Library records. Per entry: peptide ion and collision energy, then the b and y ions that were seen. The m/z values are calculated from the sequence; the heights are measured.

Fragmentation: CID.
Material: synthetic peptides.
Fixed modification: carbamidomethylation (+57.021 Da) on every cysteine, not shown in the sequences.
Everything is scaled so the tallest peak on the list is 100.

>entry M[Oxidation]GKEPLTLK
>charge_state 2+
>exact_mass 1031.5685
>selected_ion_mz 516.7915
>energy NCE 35
205.064,8 (b_2)
260.197,25 (y_2)
333.159,12 (b_3)
361.245,25 (y_3)
387.197,4 (b_7(2+))
414.763,33 (y_7(2+))
443.739,17 (b_8(2+))
462.202,46 (b_4)
571.381,100 (y_5)
672.339,17 (b_6)
700.424,75 (y_6)
773.386,33 (b_7)
828.519,12 (y_7)
885.540,12 (y_8)
886.470,54 (b_8)

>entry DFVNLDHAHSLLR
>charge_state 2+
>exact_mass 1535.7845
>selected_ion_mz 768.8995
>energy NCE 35
263.103,11 (b_2)
288.203,4 (y_2)
362.171,8 (b_3)
401.287,6 (y_3)
417.241,17 (y_7(2+))
474.754,4 (y_8(2+))
476.214,8 (b_4)
488.319,29 (y_4)
531.296,9 (y_9(2+))
588.318,43 (y_10(2+))
589.298,19 (b_5)
625.378,51 (y_5)
637.852,40 (y_11(2+))
681.844,4 (b_12(2+))
696.415,41 (y_6)
704.325,12 (b_6)
711.386,92 (y_12(2+))
833.474,100 (y_7)
841.384,19 (b_7)
912.421,24 (b_8)
948.501,71 (y_8)
1049.480,22 (b_9)
1061.585,24 (y_9)
1136.512,5 (b_10)
1175.628,27 (y_10)
1249.596,5 (b_11)
1274.696,3 (y_11)
1362.680,21 (b_12)

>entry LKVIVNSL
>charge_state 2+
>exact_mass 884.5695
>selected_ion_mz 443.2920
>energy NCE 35
132.102,4 (y_1)
219.134,24 (y_2)
242.186,29 (b_2)
333.177,61 (y_3)
334.229,10 (b_6(2+))
341.255,13 (b_3)
377.745,19 (b_7(2+))
386.750,8 (y_7(2+))
432.245,68 (y_4)
454.339,73 (b_4)
545.329,14 (y_5)
553.407,100 (b_5)
644.398,37 (y_6)
667.450,23 (b_6)
754.482,24 (b_7)
772.493,5 (y_7)

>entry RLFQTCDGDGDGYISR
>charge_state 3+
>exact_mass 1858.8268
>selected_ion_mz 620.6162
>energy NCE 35
262.151,36 (y_2)
270.192,10 (b_2)
323.687,16 (b_5(2+))
355.677,3 (y_6(2+))
375.235,100 (y_3)
384.188,3 (y_7(2+))
403.703,5 (b_6(2+))
417.261,21 (b_3)
441.701,5 (y_8(2+))
461.216,17 (b_7(2+))
470.212,12 (y_9(2+))
489.727,14 (b_8(2+))
527.725,9 (y_10(2+))
538.298,52 (y_4)
545.319,45 (b_4)
547.240,84 (b_9(2+))
575.751,29 (b_10(2+))
595.320,84 (y_5)
607.741,7 (y_11(2+))
633.264,52 (b_11(2+))
646.367,26 (b_5)
658.265,22 (y_12(2+))
661.775,28 (b_12(2+))
710.347,26 (y_6)
722.294,10 (y_13(2+))
743.307,97 (b_13(2+))
767.368,60 (y_7)
795.828,7 (y_14(2+))
799.849,53 (b_14(2+))
806.398,21 (b_6)
843.365,14 (b_15(2+))
882.395,14 (y_8)
921.425,22 (b_7)
939.417,14 (y_9)
978.446,7 (b_8)
1054.444,16 (y_10)
1093.473,9 (b_9)
1150.495,2 (b_10)

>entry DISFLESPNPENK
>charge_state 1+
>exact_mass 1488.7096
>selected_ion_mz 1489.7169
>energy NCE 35
487.251,38 (y_4)
576.303,3 (b_5)
601.294,6 (y_5)
698.347,100 (y_6)
705.345,5 (b_6)
785.379,85 (y_7)
792.377,11 (b_7)
889.430,4 (b_8)
914.421,28 (y_8)
1003.473,8 (b_9)
1027.505,28 (y_9)
1100.526,2 (b_10)
1174.574,29 (y_10)
1229.568,15 (b_11)
1261.606,41 (y_11)
1343.611,8 (b_12)
1374.690,83 (y_12)

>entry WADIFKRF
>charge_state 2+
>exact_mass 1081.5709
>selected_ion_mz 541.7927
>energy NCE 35
166.086,17 (y_1)
258.124,26 (b_2)
299.179,3 (y_4(2+))
322.187,24 (y_2)
355.721,32 (y_5(2+))
373.151,44 (b_3)
381.203,2 (b_6(2+))
413.235,76 (y_6(2+))
448.753,49 (y_7(2+))
450.282,49 (y_3)
459.253,61 (b_7(2+))
486.235,12 (b_4)
597.351,85 (y_4)
633.303,8 (b_5)
710.435,47 (y_5)
761.398,4 (b_6)
825.462,100 (y_6)
896.499,29 (y_7)
917.499,15 (b_7)

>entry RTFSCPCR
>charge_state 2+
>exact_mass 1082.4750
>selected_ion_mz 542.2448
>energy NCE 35
175.119,18 (y_1)
258.156,18 (b_2)
405.224,7 (b_3)
432.202,21 (y_3)
492.257,18 (b_4)
592.233,11 (y_4)
652.287,100 (b_5)
679.265,18 (y_5)
749.340,4 (b_6)
826.333,32 (y_6)
909.371,50 (b_7)
927.381,79 (y_7)

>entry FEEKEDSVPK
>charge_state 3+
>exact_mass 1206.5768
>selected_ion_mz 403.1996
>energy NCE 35
147.113,6 (y_1)
215.637,2 (y_4(2+))
244.166,32 (y_2)
267.632,2 (b_4(2+))
273.150,4 (y_5(2+))
277.118,40 (b_2)
332.153,6 (b_5(2+))
337.671,3 (y_6(2+))
343.234,8 (y_3)
389.666,17 (b_6(2+))
430.266,19 (y_4)
433.182,2 (b_7(2+))
466.240,100 (y_8(2+))
482.717,8 (b_8(2+))
531.243,40 (b_9(2+))
534.256,2 (b_4)
545.293,14 (y_5)
663.298,1 (b_5)
674.336,8 (y_6)
865.357,3 (b_7)
964.426,4 (b_8)

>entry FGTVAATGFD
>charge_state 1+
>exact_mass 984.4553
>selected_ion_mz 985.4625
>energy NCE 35
306.145,7 (b_3)
405.213,7 (b_4)
439.182,15 (y_4)
476.250,15 (b_5)
510.219,37 (y_5)
547.287,52 (b_6)
581.257,59 (y_6)
648.335,41 (b_7)
680.325,30 (y_7)
705.357,52 (b_8)
781.373,22 (y_8)
838.394,11 (y_9)
852.425,100 (b_9)